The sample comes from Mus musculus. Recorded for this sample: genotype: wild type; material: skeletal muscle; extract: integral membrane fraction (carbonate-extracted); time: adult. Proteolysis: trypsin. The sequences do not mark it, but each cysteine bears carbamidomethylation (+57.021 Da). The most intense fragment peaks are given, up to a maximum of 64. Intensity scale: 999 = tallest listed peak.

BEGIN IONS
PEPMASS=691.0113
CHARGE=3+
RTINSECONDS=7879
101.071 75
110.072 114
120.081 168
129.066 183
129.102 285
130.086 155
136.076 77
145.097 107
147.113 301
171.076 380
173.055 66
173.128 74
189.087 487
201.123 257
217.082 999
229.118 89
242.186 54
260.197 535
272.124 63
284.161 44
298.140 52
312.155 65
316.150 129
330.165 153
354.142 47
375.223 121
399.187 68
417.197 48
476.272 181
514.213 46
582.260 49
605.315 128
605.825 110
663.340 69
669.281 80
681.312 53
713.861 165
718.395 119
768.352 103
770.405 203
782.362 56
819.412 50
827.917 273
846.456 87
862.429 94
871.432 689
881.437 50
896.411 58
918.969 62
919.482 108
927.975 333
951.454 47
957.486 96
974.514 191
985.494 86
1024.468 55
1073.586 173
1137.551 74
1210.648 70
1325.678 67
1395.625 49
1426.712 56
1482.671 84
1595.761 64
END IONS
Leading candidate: TDLSDLTDHVQQLETDLK
Match probability: 0.99
Elemental formula: C87H143N23O35; Precursor mass error: +0.2 ppm; Share of listed intensity explained: 79%; Cleavages seen: 17 of 17; Neutral mass: 2070.012 Da; Order not shown by the fragments: none
Identified fragments: [(101.07, "Q immonium"), (110.07, "H immonium"), (129.10, "y(1)-18"), (130.09, "y(1)-17"), (147.11, "y(1)"), (173.13, "internal-LS-28"), (189.09, "a(2)"), (201.12, "internal-LS"), (217.08, "b(2)"), (229.12, "internal-DL"), (242.19, "y(2)-18"), (260.20, "y(2)"), (298.14, "internal-DLS-18"), (312.16, "b(3)-18"), (316.15, "internal-DLS"), (330.17, "b(3)"), (354.14, "internal-TDH"), (375.22, "y(3)"), (399.19, "b(4)-18"), (417.20, "b(4)"), (476.27, "y(4)"), (514.21, "b(5)-18"), (605.32, "y(5)"), (605.83, "y(10)^2"), (663.34, "y(11)^2"), (713.86, "y(12)^2"), (718.40, "y(6)"), (770.41, "y(13)^2"), (819.41, "y(14)-17^2"), (827.92, "y(14)^2"), (846.46, "y(7)"), (862.43, "y(15)-18^2"), (871.43, "y(15)^2"), (918.97, "y(16)-18^2"), (927.98, "y(16)^2"), (957.49, "y(8)-17"), (974.51, "y(8)"), (985.49, "y(17)^2"), (1073.59, "y(9)"), (1210.65, "y(10)"), (1325.68, "y(11)"), (1426.71, "y(12)"), (1595.76, "b(14)")]